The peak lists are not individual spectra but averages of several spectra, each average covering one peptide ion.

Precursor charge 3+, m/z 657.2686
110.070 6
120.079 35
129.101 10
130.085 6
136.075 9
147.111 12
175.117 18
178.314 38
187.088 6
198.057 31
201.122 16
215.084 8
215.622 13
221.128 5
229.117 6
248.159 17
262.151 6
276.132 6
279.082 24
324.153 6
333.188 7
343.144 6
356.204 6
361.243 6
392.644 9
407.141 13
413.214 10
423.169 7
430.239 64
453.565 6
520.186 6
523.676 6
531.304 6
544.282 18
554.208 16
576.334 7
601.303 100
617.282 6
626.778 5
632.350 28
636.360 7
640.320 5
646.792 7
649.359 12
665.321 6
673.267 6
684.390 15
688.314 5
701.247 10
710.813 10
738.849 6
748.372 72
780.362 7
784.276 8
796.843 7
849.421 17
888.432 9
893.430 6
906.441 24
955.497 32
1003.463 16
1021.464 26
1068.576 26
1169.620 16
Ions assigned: y1+ +R (175.117); y2+ +S (262.151); y3+ +A (333.188); y4+ +P (430.239); y4++ (215.622); y5+ +N (544.282); y6+ +G (601.303); y7+ +F (748.372); y8+ +T (849.421); y9+ +G (906.441); y10+ +D (1021.464); b2+ +M[Oxidation]M (279.082); b3+ +Q (407.141); b4+ +F (554.208); b5+ +M[Oxidation] (701.247); y4-NH3+ (413.214); y9-H2O+ (888.432); y10-H2O+ (1003.463); b2-CH4SO+ (215.084); b3-CH4SO+ (343.144); b6-H2O+ (784.276); internal-QF (276.132); internal-QFM[Oxidation] (423.169); imm(F) (120.079)
Shortlist:
1. M[Oxidation]MQFM[Oxidation]TM[Oxidation]DGTFGNPASR (confidence 0.65)
2. MM[Oxidation]QFM[Oxidation]TM[Oxidation]DGTFGNPASR (confidence 0.35)
The site of the modification is ambiguous.
From protein: Cysteine desulfurase IscS (iscS, P0A6B7)
Location: 23-39
Protein's organism: Escherichia coli

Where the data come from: The biological source of the sample is Escherichia coli. Precursors were fragmented using HCD.